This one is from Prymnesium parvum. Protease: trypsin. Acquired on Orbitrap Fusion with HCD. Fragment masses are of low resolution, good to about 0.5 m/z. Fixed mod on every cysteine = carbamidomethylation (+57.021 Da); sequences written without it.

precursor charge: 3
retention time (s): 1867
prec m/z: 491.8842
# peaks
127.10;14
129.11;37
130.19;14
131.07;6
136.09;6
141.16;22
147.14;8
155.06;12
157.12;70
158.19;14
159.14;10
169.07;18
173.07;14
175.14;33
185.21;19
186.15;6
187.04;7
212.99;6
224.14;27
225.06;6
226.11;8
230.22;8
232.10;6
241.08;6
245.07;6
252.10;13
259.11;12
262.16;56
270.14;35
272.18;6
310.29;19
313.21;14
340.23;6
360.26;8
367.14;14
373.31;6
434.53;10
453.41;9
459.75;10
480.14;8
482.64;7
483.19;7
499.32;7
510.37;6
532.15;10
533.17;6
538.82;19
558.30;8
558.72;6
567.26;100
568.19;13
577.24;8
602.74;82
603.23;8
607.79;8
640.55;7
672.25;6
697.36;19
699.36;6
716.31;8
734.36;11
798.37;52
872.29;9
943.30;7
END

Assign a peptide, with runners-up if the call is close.
DGPAGGGGGDRWESR
Reliability: high

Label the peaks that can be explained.
175.14: y(1); 262.16: y(2); 577.24: y(4); 367.14: y(5)++; 453.41: y(7)++; 510.37: y(9)++; 538.82: y(10)++; 567.26: y(11)++; 602.74: y(12)++; 173.07: b(2); 270.14: b(3); 157.12: y(1)-H2O; 716.31: y(5)-NH3; 155.06: b(2)-H2O; 252.10: b(3)-H2O; 313.21: a(4)

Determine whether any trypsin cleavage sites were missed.
1 altogether: after R11.

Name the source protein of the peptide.
Eukaryotic translation initiation factor 3 subunit A (AB1Y20_015703, A0AB34JZA6), residues 927 to 941.

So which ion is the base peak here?
m/z 567.26, ion y(11)++, the last 11 residues (GGGGGDRWESR), charge 2+.

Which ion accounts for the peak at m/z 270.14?
That's b(3) at m/z 270.14, in other words the first 3 residues (DGP), charge 1+.